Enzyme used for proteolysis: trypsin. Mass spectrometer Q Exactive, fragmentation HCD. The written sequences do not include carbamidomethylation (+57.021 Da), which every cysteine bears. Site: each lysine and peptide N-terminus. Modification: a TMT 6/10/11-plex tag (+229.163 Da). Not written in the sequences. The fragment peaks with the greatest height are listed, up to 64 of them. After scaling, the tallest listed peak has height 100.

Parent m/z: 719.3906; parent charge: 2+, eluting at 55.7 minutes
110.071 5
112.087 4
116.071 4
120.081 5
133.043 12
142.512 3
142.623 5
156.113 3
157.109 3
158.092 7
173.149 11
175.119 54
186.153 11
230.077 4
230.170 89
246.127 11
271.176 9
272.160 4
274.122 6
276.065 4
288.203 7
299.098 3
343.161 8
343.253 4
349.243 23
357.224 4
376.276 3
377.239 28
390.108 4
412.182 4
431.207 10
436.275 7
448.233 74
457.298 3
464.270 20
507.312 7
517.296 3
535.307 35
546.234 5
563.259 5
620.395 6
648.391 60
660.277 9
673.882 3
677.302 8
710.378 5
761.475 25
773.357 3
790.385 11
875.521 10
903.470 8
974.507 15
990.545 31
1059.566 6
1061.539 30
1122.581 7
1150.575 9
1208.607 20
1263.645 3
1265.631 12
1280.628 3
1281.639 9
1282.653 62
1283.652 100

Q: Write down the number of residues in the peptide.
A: The peptide has 10 residues.

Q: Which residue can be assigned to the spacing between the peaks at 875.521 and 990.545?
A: For a gap of 115.024, the match is aspartate (D), with residue mass 115.027.

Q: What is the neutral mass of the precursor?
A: That works out to 1436.767 Da: (m/z − 1.00728) × 2.

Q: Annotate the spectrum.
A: 230.170 = intact tag; 448.233 = y_3; 648.391 = b_4; 175.119 = y_1; 535.307 = b_3; 990.545 = b_7; 1061.539 = y_9; 377.239 = b_1; 761.475 = b_5; 349.243 = a_1; 464.270 = b_2; 974.507 = y_8; 133.043 = imm(C(cam)); 246.127 = int CI-28; 790.385 = y_6; 875.521 = b_6; 431.207 = y_3-17; 271.176 = y_2-17; 1150.575 = b_8; 660.277 = y_5-17; 903.470 = y_7; 677.302 = y_5; 343.161 = int LND; 288.203 = y_2; 158.092 = y_1-17; 507.312 = a_3; 1122.581 = a_8; 436.275 = a_2; 620.395 = a_4; 274.122 = int CI; 710.378 = precursor-18^2; 546.234 = y_4-17; 563.259 = y_4; 120.081 = imm(F); 390.108 = int NDC; 272.160 = int SAL; 112.087 = imm(R-17); 230.077 = int ND; 276.065 = int DC; 517.296 = b_3-18; 157.109 = y_1-18; 773.357 = y_6-17

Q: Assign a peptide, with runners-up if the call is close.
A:
- FSALLNDCIR (prob. 0.99)